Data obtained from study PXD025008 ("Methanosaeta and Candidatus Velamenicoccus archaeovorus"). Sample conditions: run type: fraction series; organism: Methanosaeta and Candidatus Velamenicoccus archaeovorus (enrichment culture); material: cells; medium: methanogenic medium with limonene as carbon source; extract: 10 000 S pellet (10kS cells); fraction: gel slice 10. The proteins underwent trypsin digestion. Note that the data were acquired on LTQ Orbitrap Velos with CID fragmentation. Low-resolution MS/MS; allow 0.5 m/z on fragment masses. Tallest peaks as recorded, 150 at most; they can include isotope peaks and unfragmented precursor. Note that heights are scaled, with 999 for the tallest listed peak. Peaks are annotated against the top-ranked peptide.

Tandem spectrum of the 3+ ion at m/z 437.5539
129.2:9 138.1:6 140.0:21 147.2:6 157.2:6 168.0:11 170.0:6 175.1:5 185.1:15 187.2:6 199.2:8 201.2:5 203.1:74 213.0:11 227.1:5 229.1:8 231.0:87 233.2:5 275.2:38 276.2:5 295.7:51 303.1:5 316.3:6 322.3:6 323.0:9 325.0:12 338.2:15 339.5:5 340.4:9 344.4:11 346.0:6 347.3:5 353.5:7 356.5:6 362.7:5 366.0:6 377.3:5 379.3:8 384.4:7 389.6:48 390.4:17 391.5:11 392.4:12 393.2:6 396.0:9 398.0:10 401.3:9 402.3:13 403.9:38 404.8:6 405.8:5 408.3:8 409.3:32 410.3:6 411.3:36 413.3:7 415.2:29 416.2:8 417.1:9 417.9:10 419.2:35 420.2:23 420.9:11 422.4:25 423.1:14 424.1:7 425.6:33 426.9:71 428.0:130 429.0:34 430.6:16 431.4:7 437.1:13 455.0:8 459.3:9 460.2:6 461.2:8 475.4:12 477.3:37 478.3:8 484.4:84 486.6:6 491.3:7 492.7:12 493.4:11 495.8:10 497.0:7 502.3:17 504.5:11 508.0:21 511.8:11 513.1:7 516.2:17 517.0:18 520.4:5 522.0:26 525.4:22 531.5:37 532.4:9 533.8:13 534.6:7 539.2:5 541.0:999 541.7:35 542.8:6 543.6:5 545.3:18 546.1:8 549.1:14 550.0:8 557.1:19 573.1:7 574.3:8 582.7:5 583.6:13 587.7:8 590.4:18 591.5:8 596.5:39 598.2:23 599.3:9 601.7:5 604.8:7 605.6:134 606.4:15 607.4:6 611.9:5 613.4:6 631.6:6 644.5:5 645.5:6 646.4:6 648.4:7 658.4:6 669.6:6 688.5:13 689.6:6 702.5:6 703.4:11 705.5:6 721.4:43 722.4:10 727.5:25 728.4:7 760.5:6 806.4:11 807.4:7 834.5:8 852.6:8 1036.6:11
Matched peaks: a2 203.1; b2 231.0; y2 275.2; y5++ 295.7; y7++ 426.9; y4 477.3; y4 iso1 478.3; y8++ 484.4; y9++ 541.0; y10-H2O++ 596.5; y10++ 605.6; b6 721.4; b6 iso1 722.4
Leading candidate: TEIDFDISDKK 0.99
Chemical formula: C57H91N13O22 | Monoisotopic mass: 1309.6402 Da | Precursor error: -0.2 ppm | Bond coverage: 7 of 10 | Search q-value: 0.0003 | Observed mass: 1309.640 Da | Residues whose order the peaks leave open: F5-D6, S8-D9